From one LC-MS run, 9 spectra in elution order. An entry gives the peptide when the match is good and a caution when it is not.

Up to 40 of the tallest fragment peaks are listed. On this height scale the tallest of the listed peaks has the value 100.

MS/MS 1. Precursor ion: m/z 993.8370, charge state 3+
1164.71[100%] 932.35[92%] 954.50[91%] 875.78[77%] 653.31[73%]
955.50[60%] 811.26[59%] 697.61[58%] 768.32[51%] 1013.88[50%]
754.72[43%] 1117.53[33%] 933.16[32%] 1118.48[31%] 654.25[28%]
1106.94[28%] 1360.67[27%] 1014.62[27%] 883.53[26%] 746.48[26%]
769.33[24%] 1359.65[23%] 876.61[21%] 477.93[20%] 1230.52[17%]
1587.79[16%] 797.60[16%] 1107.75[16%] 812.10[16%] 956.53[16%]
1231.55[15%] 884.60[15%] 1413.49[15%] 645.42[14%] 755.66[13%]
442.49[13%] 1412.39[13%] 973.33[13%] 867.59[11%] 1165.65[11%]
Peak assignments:
y5: 653.31
y6 +N(deam): 768.32
y9 +LYW: 1230.52
y10 +E: 1359.65
b3 +(tmtpro)-NII: 645.42
b4 +T: 746.48
b5 +H: 883.53
b5^2+: 442.49
b10^2+: 697.61
b11^2+ +N: 754.72
b12^2+ +I: 811.26
b13^2+ +E: 875.78
b14^2+ +L: 932.35
b16^2+ +YW: 1106.94
b6^2+ or y7^2+: 477.93
y7 or b6: 954.50
b15^2+ or y16^2+: 1013.88
y8 or y18^2+: 1117.53
y5 isotope: 654.25
y6 isotope: 769.33
b5 isotope: 884.60
y9 isotope: 1231.55
Best match: (tmtpro)-NIITHAPNLDNIELYWN(deam)SYNNR (0.50); alternatively (tmtpro)-NIITHAPNLDNIELYWNSYNN(deam)R (0.25); alternatively (tmtpro)-NIITHAPNLDNIELYWNSYN(deam)NR (0.15)
These differ only in where the modification sits.
Source protein: Protein NDRG2 (NDRG2, Q9UN36) | Protein positions: 219-240 | Observed mass: 2978.489 Da

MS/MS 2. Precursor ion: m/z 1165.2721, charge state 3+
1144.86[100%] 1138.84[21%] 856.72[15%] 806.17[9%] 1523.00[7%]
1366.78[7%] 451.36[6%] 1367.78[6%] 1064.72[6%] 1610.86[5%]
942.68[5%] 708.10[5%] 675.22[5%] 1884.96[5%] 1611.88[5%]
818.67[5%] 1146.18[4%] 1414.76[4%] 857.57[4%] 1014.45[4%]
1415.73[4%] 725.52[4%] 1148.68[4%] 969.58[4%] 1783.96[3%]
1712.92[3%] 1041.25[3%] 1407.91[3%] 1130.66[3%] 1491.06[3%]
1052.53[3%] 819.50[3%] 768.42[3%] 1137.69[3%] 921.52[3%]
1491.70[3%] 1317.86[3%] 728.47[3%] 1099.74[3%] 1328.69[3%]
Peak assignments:
y1 +K(tmtpro): 451.36
y3 +NY: 728.47
y5 +IQ: 969.58
y10: 1414.76
y10^2+: 708.10
y12 +PV: 1610.86
y12^2+: 806.17
y13^2+ +T: 856.72
y16^2+ +TWE: 1064.72
b5: 768.42
b11: 1366.78
b15^2+: 942.68
y7-H2O: 1137.69
b9-H2O: 1148.68
b13-H2O^2+: 818.67
b11 isotope: 1367.78
y10 isotope: 1415.73
y12 isotope: 1611.88
Best match: (tmtpro)-AYAASPTSITVTWETPVSGN(deam)GEIQNYK(tmtpro) (0.85); alternatively something unlisted (0.15)
Error: +1.0 ppm | Source protein: Neogenin (NEO1, Q92859) | Protein positions: 547-573 | Observed mass: 3492.794 Da

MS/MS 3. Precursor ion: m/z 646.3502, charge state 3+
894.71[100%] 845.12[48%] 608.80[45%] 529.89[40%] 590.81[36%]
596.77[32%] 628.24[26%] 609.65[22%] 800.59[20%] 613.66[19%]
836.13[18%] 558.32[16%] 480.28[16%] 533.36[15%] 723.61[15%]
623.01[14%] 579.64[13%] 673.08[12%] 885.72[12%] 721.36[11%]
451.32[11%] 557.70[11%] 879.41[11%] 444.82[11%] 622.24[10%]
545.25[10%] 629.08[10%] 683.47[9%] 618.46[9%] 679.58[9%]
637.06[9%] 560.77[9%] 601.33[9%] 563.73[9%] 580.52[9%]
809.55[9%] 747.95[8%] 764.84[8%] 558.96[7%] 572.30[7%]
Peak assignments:
y8: 721.36
y10 +GT: 879.41
b9^2+: 529.89
b11^2+ +GT: 608.80
b13^2+ +GA: 673.08
b14^2+ +T: 723.61
b16^2+ +TA: 809.55
b17^2+ +A: 845.12
b18^2+ +V: 894.71
b15-H2O^2+: 764.84
b10^2+ or b3-H2O: 558.32
Best match: (tmtpro)-AAEAVAAAVGTGATTAAVM (0.60); alternatively something unlisted (0.40)
Observed mass: 1936.029 Da

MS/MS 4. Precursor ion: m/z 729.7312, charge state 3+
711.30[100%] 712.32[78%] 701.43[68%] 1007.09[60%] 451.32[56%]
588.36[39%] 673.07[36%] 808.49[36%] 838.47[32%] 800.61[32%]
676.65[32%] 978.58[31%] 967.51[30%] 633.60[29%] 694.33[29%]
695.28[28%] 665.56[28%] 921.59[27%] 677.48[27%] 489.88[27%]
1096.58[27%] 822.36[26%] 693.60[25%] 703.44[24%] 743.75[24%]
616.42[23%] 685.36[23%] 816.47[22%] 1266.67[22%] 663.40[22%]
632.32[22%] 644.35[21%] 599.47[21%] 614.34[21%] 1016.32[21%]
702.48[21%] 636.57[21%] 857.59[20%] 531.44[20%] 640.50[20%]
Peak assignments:
y5: 588.36
y6 +L: 701.43
y7 +H: 838.47
y8 +E: 967.51
y9 +E: 1096.58
y11 +GL: 1266.67
b5: 808.49
b6 +L: 921.59
b7 +G: 978.58
b7^2+: 489.88
b11^2+: 743.75
b12^2+ +L: 800.61
b13^2+ +N: 857.59
b16^2+ +ALD: 1007.09
y6 isotope: 702.48
Best match: (tmtpro)-VCSTLLGLEEHLNALDR (0.99)
Error: +1.3 ppm | Source protein: Triokinase/FMN cyclase (TKFC, Q3LXA3) | Protein positions: 381-397 | Observed mass: 2186.172 Da

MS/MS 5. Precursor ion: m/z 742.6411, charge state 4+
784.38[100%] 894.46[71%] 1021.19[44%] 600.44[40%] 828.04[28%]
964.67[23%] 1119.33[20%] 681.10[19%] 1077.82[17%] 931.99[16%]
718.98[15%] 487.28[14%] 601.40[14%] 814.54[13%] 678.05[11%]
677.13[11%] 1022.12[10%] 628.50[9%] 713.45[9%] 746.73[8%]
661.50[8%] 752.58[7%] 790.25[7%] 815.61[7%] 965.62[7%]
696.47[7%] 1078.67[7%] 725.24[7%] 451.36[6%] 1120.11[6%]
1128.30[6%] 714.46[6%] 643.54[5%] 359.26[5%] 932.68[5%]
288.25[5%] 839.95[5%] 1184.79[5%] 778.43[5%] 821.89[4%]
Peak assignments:
y2 +IR: 288.25
y3 +A: 359.26
y4 +Q: 487.28
y5 +I: 600.44
y6 +I: 713.45
y7 +T: 814.54
y19^3+: 725.24
b14^2+: 964.67
b15^2+ +L: 1021.19
b16^2+ +L: 1077.82
b18^2+ +TI: 1184.79
b17-H2O^2+: 1119.33
y5 isotope: 601.40
y7 isotope: 815.61
Best match: (tmtpro)-LYDVDGN(deam)GC(cam)IDRDELLTIIQAIR (0.80); alternatively something unlisted (0.20)
Observed mass: 2966.535 Da

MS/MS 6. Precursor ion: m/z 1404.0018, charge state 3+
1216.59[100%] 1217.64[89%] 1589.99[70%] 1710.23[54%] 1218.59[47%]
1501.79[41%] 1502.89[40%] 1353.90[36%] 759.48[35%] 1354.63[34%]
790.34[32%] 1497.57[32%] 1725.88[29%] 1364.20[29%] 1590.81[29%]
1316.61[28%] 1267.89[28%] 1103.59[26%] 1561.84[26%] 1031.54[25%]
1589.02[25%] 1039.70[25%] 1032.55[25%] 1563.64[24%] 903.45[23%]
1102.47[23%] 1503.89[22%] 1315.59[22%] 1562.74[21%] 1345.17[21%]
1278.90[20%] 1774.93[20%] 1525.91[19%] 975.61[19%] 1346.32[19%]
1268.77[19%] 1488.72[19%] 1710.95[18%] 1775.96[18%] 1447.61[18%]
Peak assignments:
y6: 790.34
y7 +I: 903.45
y9 +AQ: 1102.47
y11 +VN(deam): 1316.61
y12 +M: 1447.61
y16^2+: 975.61
y17^2+ +Q: 1039.70
y22^2+: 1353.90
b4: 759.48
b11: 1501.79
b13 +SW: 1774.93
b27^2+: 1710.23
y22-H2O^2+: 1345.17
y8 or b7: 1031.54
b11 isotope: 1502.89
b13 isotope: 1775.96
Best match: (tmtpro)-LEVLSQGQDNLSWNEIQNC(cam)IDMVN(deam)AQIQEENDR selected as M+2 (0.45); alternatively (tmtpro)-LEVLSQGQDNLSWNEIQNC(cam)IDMVNAQ(deam)IQEENDR selected as M+2 (0.15); alternatively (tmtpro)-LEVLSQGQDNLSWNEIQN(deam)C(cam)IDMVNAQIQEENDR selected as M+2 (0.05); alternatively (tmtpro)-LEVLSQ(deam)GQDNLSWNEIQNC(cam)IDMVNAQIQEENDR selected as M+2 (0.05); alternatively something unlisted (0.30)
Observed mass: 4208.984 Da (M+2 peak)

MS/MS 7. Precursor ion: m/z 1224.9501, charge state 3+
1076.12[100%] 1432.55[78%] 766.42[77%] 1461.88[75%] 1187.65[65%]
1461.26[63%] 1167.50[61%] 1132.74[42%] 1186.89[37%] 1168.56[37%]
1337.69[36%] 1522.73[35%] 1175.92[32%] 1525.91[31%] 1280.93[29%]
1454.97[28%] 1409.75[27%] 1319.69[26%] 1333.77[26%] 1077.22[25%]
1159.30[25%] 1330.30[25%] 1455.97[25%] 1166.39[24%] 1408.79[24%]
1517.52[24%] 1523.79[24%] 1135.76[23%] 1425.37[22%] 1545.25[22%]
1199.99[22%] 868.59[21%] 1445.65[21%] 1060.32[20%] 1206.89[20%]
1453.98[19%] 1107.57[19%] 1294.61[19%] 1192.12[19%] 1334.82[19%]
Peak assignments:
y8: 1167.50
y9 +L: 1280.93
y10 +G: 1337.69
y11 +A: 1408.79
b8: 1294.61
b9 +D: 1409.75
b10 +I: 1522.73
b12^2+ +NV: 868.59
y10-H2O: 1319.69
b18-H2O^2+: 1159.30
b19-H2O^2+: 1187.65
b22-H2O^2+: 1330.30
y8 isotope: 1168.56
b10 isotope: 1523.79
Best match: (tmtpro)-GYAFC(cam)EYVDINVTDQAIAGLN(deam)GMQLGDK(tmtpro) selected as M+1 (0.70); alternatively something unlisted (0.30)
Observed mass: 3671.828 Da (M+1 peak)

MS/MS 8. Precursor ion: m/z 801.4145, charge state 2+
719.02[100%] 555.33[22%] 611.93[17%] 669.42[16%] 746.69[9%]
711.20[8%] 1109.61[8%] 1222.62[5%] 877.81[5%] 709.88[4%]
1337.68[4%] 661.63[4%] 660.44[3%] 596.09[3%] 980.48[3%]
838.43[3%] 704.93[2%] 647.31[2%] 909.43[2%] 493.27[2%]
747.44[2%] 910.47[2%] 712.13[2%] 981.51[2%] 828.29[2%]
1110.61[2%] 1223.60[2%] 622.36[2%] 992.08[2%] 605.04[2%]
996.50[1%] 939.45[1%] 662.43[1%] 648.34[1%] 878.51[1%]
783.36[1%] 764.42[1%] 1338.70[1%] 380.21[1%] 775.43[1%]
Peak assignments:
y3 +DVF: 380.21
y4 +I: 493.27
y9: 980.48
b2 +(tmtpro)-WM: 622.36
b4 +SE: 838.43
b5 +T: 939.45
b6 +G: 996.50
b7 +I: 1109.61
b8 +I: 1222.62
b9 +D: 1337.68
y9 isotope: 981.51
b7 isotope: 1110.61
b8 isotope: 1223.60
b9 isotope: 1338.70
Best match: (tmtpro)-WMSETGIIDVF (0.90)
Error: +0.8 ppm | Source protein: Neutral alpha-glucosidase AB (GANAB, Q14697) | Protein positions: 355-365 | Observed mass: 1600.814 Da

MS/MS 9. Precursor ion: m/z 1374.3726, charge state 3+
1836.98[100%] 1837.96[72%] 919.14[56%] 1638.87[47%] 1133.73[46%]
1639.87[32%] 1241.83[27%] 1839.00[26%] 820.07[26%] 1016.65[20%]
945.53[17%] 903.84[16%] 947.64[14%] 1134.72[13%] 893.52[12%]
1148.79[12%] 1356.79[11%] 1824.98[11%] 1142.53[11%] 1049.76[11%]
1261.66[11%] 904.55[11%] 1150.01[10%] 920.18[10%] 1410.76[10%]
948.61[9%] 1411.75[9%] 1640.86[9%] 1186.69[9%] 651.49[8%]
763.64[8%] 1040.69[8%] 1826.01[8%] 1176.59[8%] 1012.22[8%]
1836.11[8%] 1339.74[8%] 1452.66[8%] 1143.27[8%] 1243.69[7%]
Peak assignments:
y3 +SLK(tmtpro): 651.49
y5 +LE: 893.52
y10: 1452.66
y14: 1836.98
y14^2+: 919.14
y19^2+: 1148.79
y21^2+ +SV: 1241.83
b6: 945.53
b7 +A: 1016.65
b8 +C(cam): 1176.59
b9 +Y: 1339.74
b10 +A: 1410.76
b12 +DI: 1638.87
b12^2+: 820.07
b14 +SV: 1824.98
b17^2+ +SEG: 1049.76
b19^2+ +SV: 1142.53
b19-H2O^2+: 1133.73
y16^2+ or b16-H2O^2+: 1012.22
y17^2+ or b17-H2O^2+: 1040.69
b10 isotope: 1411.75
b12 isotope: 1639.87
b14 isotope: 1826.01
y14 isotope: 1837.96
Best match: (tmtpro)-QSLQALAC(cam)YADISVSEGSVPESADMDVVLESLK(tmtpro) selected as M+1 (0.90)
Source protein: Chaperone Ric-8A (RIC8A, Q9NPQ8) | Protein positions: 87-119 | Observed mass: 4120.096 Da (M+1 peak)

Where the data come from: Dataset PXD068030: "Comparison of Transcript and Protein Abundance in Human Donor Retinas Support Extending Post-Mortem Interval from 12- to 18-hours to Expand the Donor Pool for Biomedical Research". The biological source of the sample is Homo sapiens. The sample: material: retina (macular punch inferior to fovea); mixed in multiplex: post-mortem interval 12 h and 18 h, 7 donors; fraction: high pH fraction 27% acetonitrile. The digest was prepared with trypsin. For these measurements the instrument was Orbitrap Eclipse and fragmentation was done by CID. Fragment masses are of low resolution, good to about 0.5 m/z.